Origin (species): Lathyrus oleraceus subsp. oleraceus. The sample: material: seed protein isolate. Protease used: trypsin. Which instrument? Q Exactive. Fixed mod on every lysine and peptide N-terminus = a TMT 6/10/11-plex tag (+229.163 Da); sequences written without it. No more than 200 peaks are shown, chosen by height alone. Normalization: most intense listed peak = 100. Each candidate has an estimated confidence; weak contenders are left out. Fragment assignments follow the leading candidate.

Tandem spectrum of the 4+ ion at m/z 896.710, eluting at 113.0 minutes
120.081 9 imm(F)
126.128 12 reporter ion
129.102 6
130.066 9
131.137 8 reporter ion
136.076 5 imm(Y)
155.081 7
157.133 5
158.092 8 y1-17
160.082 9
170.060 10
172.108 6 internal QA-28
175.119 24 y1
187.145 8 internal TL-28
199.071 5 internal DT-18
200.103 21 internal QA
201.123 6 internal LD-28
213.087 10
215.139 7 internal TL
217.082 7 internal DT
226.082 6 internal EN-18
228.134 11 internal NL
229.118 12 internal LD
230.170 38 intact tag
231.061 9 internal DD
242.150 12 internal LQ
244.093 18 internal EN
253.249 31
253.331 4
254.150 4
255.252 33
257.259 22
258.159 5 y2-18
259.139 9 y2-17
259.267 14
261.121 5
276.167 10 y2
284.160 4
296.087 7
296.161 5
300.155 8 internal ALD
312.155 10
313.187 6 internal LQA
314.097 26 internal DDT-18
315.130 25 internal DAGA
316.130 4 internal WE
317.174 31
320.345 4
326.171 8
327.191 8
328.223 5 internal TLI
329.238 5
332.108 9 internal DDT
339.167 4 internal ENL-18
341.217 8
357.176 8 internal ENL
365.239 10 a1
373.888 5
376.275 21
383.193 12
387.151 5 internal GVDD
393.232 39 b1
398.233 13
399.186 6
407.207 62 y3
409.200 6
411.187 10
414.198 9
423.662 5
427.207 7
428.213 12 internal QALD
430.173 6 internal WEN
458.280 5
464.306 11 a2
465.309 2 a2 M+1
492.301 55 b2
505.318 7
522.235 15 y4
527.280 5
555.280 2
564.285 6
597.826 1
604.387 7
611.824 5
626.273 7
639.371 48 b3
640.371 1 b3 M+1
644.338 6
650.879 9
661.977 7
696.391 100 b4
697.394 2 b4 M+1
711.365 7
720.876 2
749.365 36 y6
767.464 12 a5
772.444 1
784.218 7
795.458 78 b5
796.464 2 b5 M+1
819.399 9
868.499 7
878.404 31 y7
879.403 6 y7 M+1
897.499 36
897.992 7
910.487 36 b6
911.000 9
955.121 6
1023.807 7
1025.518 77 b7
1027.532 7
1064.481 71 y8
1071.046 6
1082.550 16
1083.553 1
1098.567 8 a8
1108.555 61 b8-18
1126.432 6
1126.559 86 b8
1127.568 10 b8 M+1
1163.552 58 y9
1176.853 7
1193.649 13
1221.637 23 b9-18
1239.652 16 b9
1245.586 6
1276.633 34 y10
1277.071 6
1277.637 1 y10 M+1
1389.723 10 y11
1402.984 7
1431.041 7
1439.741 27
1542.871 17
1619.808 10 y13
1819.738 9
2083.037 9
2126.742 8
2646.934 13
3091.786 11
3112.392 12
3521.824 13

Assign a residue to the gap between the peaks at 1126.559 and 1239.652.
Measured gap 113.093 versus residue mass 113.084: a match to leucine or isoleucine (L/I).

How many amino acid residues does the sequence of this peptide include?
Peptide length = 30 residues.

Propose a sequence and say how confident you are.
YVFGVDDTLQALDAGAVETLIVWENLDMTR
ID confidence: near certain

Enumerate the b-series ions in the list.
b1, b2, b3, b4, b5, b6, b7, b8 and b9.

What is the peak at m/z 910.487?
You are looking at b6 at m/z 910.487, which corresponds to the first 6 residues (YVFGVD), charge 1+.